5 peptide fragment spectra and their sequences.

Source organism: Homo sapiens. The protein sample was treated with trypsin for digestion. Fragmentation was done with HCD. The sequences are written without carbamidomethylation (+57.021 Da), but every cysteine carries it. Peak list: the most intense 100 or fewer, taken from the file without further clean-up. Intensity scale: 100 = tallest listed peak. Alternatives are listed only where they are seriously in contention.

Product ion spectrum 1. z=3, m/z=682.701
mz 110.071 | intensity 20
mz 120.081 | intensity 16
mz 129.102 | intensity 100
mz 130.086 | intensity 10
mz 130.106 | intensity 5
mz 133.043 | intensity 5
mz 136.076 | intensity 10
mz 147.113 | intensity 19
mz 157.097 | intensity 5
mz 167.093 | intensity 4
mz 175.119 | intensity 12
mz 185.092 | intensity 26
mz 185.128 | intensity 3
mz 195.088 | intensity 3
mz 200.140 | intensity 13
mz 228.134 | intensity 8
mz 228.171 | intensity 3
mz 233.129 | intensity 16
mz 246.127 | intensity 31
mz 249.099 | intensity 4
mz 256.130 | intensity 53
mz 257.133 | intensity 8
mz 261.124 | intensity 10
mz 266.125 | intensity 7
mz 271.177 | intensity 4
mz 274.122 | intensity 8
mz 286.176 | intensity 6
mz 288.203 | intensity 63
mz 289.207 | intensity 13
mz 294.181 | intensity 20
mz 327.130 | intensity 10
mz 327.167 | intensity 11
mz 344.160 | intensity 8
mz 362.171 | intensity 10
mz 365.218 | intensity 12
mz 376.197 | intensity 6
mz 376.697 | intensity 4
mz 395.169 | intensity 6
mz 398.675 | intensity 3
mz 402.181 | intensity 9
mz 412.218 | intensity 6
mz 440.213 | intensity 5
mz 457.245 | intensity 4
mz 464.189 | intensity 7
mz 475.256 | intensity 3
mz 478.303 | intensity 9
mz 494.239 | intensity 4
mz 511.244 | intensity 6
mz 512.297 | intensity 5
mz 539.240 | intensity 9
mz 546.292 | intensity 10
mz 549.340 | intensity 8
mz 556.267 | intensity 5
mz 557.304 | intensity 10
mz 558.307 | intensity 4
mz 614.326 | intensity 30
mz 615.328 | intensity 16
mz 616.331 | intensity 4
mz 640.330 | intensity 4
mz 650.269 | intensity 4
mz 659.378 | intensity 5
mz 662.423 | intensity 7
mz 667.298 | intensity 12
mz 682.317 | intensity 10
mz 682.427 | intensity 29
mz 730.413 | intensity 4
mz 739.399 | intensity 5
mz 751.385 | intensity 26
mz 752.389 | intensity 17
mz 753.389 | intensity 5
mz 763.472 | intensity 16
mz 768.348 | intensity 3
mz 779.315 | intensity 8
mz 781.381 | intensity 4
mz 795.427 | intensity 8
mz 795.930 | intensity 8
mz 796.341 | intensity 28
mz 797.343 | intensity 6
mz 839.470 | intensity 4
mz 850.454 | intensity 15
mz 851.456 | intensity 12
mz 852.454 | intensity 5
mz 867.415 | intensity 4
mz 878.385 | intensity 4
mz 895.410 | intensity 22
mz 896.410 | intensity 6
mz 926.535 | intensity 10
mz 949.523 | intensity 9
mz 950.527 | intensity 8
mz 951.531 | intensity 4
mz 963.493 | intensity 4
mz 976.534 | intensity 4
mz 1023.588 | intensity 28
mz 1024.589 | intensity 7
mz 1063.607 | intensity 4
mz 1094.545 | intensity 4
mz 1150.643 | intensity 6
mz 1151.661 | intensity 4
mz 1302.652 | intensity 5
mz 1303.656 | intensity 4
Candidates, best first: {"CLQHQEVKPYTLALAFK": "high, 99%"}
Fragment assignments:
110.07  immonium H
120.08  immonium F
129.10  y1-H2O
130.09  y1-NH3
130.11  y1-H2O 13C
133.04  a1
136.08  immonium Y
147.11  y1
246.13  a2
274.12  b2
286.18  internal TLA
294.18  y2
344.16  internal PYT-H2O
362.17  internal PYT
365.22  y3
395.17  internal HQE
398.68  b6(2+)
402.18  b3
475.26  internal PYTL
478.30  y4
494.24  internal HQEV
511.24  a4
512.30  y9(2+)
539.24  b4
546.29  internal PYTLA
549.34  y5
650.27  b5-NH3
659.38  internal PYTLAL
662.42  y6
667.30  b5
763.47  y7
768.35  a6
779.32  b6-NH3
796.34  b6
797.34  b6 13C
867.42  a7
878.39  b7-NH3
895.41  b7
896.41  b7 13C
926.54  y8
1023.59  y9
1024.59  y9 13C

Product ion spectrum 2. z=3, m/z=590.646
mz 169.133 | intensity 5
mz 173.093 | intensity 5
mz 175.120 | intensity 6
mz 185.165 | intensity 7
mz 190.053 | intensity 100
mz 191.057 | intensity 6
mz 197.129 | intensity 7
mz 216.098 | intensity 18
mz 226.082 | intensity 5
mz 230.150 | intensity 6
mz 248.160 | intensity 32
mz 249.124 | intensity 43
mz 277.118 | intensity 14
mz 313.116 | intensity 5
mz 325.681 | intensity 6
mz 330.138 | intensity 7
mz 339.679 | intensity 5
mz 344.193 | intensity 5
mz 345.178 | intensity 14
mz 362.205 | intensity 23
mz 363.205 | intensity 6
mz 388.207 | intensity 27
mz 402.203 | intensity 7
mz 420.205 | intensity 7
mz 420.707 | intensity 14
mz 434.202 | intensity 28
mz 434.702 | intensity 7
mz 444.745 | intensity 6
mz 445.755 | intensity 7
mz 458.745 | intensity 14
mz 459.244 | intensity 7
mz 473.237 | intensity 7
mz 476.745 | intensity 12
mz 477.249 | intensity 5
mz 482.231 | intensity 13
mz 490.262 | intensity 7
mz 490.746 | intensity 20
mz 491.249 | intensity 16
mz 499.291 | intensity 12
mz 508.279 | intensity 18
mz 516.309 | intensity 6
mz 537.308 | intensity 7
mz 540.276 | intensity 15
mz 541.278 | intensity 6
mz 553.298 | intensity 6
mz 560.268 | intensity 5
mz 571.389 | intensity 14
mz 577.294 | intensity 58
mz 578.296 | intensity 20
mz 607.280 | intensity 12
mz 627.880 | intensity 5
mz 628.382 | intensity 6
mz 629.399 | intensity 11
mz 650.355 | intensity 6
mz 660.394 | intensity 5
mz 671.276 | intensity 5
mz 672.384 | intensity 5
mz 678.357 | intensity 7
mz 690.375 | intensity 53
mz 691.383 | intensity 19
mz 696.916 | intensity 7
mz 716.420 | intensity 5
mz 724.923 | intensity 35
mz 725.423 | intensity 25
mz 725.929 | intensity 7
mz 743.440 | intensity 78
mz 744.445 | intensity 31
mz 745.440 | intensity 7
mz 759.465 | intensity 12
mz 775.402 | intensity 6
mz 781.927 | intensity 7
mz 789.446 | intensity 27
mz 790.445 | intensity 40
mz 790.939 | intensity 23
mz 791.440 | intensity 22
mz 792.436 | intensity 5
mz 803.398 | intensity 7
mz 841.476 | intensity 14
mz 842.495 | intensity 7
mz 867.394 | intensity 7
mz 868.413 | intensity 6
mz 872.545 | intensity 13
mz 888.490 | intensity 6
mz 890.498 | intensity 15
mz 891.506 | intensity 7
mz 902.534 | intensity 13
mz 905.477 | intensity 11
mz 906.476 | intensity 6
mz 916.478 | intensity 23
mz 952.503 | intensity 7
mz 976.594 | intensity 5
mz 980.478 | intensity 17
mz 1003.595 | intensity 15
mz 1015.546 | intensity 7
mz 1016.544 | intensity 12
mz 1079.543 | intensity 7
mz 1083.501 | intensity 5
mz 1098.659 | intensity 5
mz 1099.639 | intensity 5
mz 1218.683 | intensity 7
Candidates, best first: {"[+43.0058]-M[+15.9949]MGHRPVLVLSQNTK": "high, 98%"}
Fragment assignments:
173.09  y3-NH3(2+)
230.15  y2-H2O
248.16  y2
344.19  y3-H2O
345.18  y3-NH3
362.21  y3
363.21  y3 13C
473.24  y4-NH3
482.23  b8-H2O(2+)
490.26  y4
560.27  y5-NH3
577.29  y5
578.30  y5 13C
627.88  y11(2+)
628.38  y11(2+) 13C
690.38  y6
691.38  y6 13C
724.92  y13(2+)
725.42  y13(2+) 13C
725.93  y13(2+) 13C2
781.93  y14-NH3(2+)
789.45  y7
790.45  y14(2+)
803.40  b14-H2O(2+)
902.53  y8
1016.54  b9-CH4SO
1098.66  y10

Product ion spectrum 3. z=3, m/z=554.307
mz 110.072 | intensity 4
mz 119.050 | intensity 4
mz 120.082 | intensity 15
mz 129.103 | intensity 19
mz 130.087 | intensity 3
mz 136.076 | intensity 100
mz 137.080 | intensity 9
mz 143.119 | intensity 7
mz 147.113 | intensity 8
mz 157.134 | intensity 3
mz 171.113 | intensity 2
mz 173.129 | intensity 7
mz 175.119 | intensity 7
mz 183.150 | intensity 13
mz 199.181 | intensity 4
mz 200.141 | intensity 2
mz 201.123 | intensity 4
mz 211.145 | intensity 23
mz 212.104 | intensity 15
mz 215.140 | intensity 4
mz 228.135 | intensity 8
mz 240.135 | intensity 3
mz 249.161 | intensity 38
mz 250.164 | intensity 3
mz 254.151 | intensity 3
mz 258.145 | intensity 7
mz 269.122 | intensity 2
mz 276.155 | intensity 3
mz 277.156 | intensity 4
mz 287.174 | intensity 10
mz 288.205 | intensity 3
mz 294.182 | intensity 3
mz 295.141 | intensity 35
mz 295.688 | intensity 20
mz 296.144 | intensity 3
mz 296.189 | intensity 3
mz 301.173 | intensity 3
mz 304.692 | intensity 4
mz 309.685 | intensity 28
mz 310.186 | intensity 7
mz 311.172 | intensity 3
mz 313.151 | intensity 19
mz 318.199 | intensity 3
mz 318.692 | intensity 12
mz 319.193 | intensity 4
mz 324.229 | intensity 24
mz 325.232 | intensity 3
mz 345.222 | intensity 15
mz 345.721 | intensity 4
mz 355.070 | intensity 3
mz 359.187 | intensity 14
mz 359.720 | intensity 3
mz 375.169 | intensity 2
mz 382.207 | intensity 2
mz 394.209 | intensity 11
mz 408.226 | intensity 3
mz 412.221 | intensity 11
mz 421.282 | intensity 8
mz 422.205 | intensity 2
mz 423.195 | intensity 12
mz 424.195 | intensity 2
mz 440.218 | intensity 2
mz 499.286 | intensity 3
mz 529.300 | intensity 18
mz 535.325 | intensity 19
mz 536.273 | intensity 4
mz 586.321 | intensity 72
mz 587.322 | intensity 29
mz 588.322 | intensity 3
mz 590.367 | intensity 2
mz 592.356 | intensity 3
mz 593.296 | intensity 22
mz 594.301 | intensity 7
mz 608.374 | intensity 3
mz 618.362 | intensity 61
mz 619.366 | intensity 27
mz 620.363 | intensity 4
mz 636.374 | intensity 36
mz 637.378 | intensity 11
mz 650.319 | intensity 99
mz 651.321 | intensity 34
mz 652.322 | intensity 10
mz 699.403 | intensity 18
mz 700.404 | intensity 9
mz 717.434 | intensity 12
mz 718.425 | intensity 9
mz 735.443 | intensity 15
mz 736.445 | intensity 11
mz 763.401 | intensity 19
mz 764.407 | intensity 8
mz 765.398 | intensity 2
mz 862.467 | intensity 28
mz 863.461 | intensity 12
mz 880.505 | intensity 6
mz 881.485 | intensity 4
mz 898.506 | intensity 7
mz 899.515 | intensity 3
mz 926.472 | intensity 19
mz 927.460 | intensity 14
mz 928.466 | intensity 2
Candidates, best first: {"PLLPNTVYIGGLM[+15.9949]EK": "high, 99%"}
Fragment assignments:
129.10  y1-H2O
130.09  y1-NH3
136.08  immonium Y
137.08  immonium Y 13C
143.12  internal IG-CO
147.11  y1
171.11  internal IG
173.13  internal TV-CO
183.15  a2
201.12  internal TV
211.15  b2
212.10  internal PN
228.14  internal IGG
249.16  internal YI-CO
250.16  internal YI-CO 13C
258.15  y2-H2O
276.16  y2
277.16  internal YI
295.14  internal PNT-H2O
296.14  internal PNT-H2O 13C
313.15  internal PNT
324.23  b3
325.23  b3 13C
375.17  internal GGLM[+15.9949]
382.21  y7(2+)
412.22  internal PNTV
421.28  b4
423.20  y3
424.20  y3 13C
529.30  y5-CH4SO
535.33  b5
536.27  y4
586.32  y6-CH4SO
587.32  y6-CH4SO 13C
588.32  y6-CH4SO 13C2
593.30  y5
594.30  y5 13C
608.37  a6
618.36  b6-H2O
619.37  b6-H2O 13C
636.37  b6
637.38  b6 13C
650.32  y6
651.32  y6 13C
652.32  y6 13C2
699.40  y7-CH4SO
700.40  y7-CH4SO 13C
717.43  b7-H2O
735.44  b7
736.45  b7 13C
763.40  y7
764.41  y7 13C
862.47  y8-CH4SO
881.49  b8-NH3
898.51  b8
899.52  b8 13C
926.47  y8

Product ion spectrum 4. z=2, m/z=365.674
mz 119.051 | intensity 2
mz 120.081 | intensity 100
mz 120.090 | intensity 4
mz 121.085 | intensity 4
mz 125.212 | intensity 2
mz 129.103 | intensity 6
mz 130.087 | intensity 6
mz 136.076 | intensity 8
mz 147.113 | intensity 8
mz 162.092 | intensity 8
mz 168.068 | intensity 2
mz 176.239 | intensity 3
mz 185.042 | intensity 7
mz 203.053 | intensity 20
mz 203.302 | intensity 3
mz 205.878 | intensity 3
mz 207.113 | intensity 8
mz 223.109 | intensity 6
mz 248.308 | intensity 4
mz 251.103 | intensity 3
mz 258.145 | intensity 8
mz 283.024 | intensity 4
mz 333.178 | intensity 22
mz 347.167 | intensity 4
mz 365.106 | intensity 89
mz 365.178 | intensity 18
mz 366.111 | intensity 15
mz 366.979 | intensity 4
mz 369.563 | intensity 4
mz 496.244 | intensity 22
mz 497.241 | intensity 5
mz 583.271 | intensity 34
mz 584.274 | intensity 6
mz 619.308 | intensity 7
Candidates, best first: {"FSYGEK": "fairly high, 95%"}
Fragment assignments:
120.08  immonium F
121.09  immonium F 13C
129.10  y1-H2O
130.09  y1-NH3
136.08  immonium Y
147.11  y1
207.11  a2
223.11  internal SY-CO
251.10  internal SY
258.15  y2-H2O
333.18  y3
496.24  y4
583.27  y5
584.27  y5 13C

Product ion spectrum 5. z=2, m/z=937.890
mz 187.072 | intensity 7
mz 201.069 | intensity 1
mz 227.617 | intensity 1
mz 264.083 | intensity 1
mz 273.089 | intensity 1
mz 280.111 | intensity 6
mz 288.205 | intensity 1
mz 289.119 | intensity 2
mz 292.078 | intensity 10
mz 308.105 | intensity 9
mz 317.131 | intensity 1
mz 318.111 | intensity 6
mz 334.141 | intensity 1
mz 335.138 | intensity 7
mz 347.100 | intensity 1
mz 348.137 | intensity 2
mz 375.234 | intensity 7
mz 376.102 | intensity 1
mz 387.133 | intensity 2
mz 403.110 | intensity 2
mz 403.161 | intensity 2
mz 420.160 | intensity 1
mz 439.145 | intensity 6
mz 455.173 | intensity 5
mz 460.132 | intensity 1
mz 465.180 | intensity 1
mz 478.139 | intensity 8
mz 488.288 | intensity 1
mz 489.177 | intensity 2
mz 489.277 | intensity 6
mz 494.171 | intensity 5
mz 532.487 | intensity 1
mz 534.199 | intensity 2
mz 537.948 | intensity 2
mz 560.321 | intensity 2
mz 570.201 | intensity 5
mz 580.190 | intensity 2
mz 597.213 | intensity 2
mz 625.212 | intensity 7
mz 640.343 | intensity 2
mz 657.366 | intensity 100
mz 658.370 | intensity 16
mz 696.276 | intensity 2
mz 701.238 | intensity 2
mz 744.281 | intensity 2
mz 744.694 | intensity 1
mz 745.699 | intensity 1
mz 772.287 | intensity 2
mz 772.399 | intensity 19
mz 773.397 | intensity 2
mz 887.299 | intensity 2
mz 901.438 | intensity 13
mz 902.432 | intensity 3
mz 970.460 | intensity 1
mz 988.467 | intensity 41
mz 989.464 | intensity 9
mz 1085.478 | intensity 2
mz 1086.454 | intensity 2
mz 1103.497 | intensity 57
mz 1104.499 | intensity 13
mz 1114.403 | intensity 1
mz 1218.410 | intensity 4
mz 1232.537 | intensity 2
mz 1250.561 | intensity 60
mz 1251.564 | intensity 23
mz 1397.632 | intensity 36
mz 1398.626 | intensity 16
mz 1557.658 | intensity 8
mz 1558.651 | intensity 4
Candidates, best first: {"GEMCFFDSEDPANSLR": "high, 99%"}
Fragment assignments:
187.07  b2
264.08  internal MC-CO
280.11  internal CF-CO
288.21  y2
292.08  internal MC
308.11  internal CF
318.11  b3
375.23  y3
439.15  internal MCF
455.17  internal CFF
460.13  b4-H2O
478.14  b4
489.28  y4
560.32  y5
570.20  internal CFFD
597.21  a5
625.21  b5
640.34  y6-NH3
657.37  y6
658.37  y6 13C
744.28  a6
772.29  b6
772.40  y7
773.40  y7 13C
887.30  b7
901.44  y8
970.46  y9-H2O
988.47  y9
989.46  y9 13C
1085.48  y10-H2O
1086.45  y10-NH3
1103.50  y10
1104.50  y10 13C
1218.41  b10
1232.54  y11-H2O
1250.56  y11
1251.56  y11 13C
1397.63  y12
1398.63  y12 13C
1557.66  y13
1558.65  y13 13C